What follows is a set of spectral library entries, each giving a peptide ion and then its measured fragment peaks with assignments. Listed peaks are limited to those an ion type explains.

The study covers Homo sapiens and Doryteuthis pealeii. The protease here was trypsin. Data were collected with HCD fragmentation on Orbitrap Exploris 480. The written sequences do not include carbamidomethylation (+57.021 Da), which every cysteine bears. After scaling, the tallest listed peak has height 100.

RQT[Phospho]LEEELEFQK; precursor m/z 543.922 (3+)
[243.134, 37] internal LE
[257.159, 17] y2-H2O+
[258.144, 21] y2-NH3+
[275.171, 18] y2+
[276.133, 19] internal FQ
[285.165, 100] b2+
[368.204, 48] b3-H3PO4+
[422.238, 38] y3+
[481.287, 100] b4-H3PO4+
[551.282, 40] y4+
[610.332, 48] b5-H3PO4+
[664.360, 25] y5+
[708.308, 26] b5+
[739.372, 27] b6-H3PO4+
[793.406, 36] y6+
[922.441, 22] y7+
[966.388, 37] b7+
Certainty: 0.99

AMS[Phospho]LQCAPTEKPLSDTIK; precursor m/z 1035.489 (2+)
[203.085, 3] b2+
[260.196, 6] y2+
[272.106, 16] b3-H3PO4+
[361.244, 10] y3+
[370.083, 3] b3+
[385.190, 15] b4-H3PO4+
[456.246, 8] internal PTEK
[476.270, 5] y4+
[513.249, 18] b5-H3PO4+
[563.304, 9] y5+
[611.227, 4] b5+
[614.844, 3] y11++
[666.382, 4] internal PTEKPL
[673.279, 14] b6-H3PO4+
[730.375, 5] y13++
[730.877, 6] y13++ iso1
[744.316, 34] b7-H3PO4+
[755.428, 5] y7-H2O+
[773.439, 49] y7+
[785.400, 4] y14-H2O++
[785.893, 9] y14-NH3++
[794.404, 7] y14++
[850.947, 10] y15++
[885.457, 28] y16-H3PO4++
[901.534, 15] y8+
[986.496, 100] p-H3PO4++
[1030.576, 4] y9+
[1071.461, 4] b10-H3PO4+
[1131.622, 5] y10+
[1199.560, 4] b11-H3PO4+
[1210.672, 11] y11-H2O+
[1228.678, 84] y11+
[1299.715, 25] y12+
[1409.693, 4] b13-H3PO4+
[1441.725, 3] y13-H2O+
[1442.715, 6] y13-NH3+
[1459.745, 32] y13+
[1570.777, 8] y14-NH3+
[1587.800, 9] y14+
[1611.754, 5] b15-H3PO4+
Certainty: 0.99

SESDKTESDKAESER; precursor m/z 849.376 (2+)
[175.119, 23] y1+
[189.087, 16] a2+
[217.082, 32] b2+
[244.129, 11] internal DK
[304.114, 7] b3+
[304.161, 3] y2+
[313.151, 8] internal SDK-H2O
[331.161, 11] internal SDK
[391.194, 20] y3+
[401.130, 7] b4-H2O+
[419.141, 12] b4+
[432.209, 2] internal SDKT
[520.236, 8] y4+
[529.226, 5] b5-H2O+
[547.236, 11] b5+
[576.263, 6] y10++
[591.273, 20] y5+
[630.274, 5] b6-H2O+
[631.308, 6] y11-H2O++
[640.310, 49] y11++
[648.283, 20] b6+
[697.823, 17] y12++
[719.369, 39] y6+
[732.334, 9] y13-H2O++
[741.340, 58] y13++
[759.316, 5] b7-H2O+
[777.326, 13] b7+
[797.355, 3] y14-NH3++
[805.860, 6] y14++
[834.393, 16] y7+
[840.371, 54] p-H2O++
[864.360, 4] b8+
[903.414, 2] y8-H2O+
[921.427, 43] y8+
[961.371, 3] b9-H2O+
[979.385, 16] b9+
[1032.463, 5] y9-H2O+
[1033.451, 2] y9-NH3+
[1050.470, 51] y9+
[1107.483, 8] b10+
[1133.507, 11] y10-H2O+
[1151.518, 100] y10+
[1178.515, 4] b11+
[1279.613, 11] y11+
[1307.558, 9] b12+
[1394.640, 6] y12+
[1481.670, 10] y13+
[1523.635, 7] b14+
Certainty: 0.99

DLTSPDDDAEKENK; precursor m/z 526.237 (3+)
[157.097, 4] internal SP-CO
[161.092, 12] internal TS-CO
[171.076, 4] internal TS-H2O
[185.092, 9] internal SP
[189.087, 8] internal TS
[201.123, 100] a2+
[211.108, 2] b2-H2O+
[213.087, 10] internal PD
[229.118, 17] b2+
[244.129, 3] y2-NH3+
[261.155, 9] y2+
[312.156, 6] b3-H2O+
[328.114, 6] internal PDD
[330.166, 4] b3+
[359.688, 4] y6++
[372.188, 4] y3-H2O+
[390.199, 4] y3+
[399.190, 2] b4-H2O+
[443.141, 5] internal PDDD
[474.716, 3] y8++
[518.293, 6] y4+
[532.231, 6] y9++
[571.754, 8] y10-H2O++
[572.247, 6] y10-NH3++
[580.756, 68] y10++
[615.268, 2] y11-H2O++
[624.265, 7] y11++
[643.220, 3] internal PDDDAE
[647.335, 4] y5+
[718.372, 6] y6+
[833.400, 4] y7+
[948.423, 9] y8+
[1046.431, 2] y9-NH3+
[1063.451, 14] y9+
[1160.509, 10] y10+
Certainty: 0.99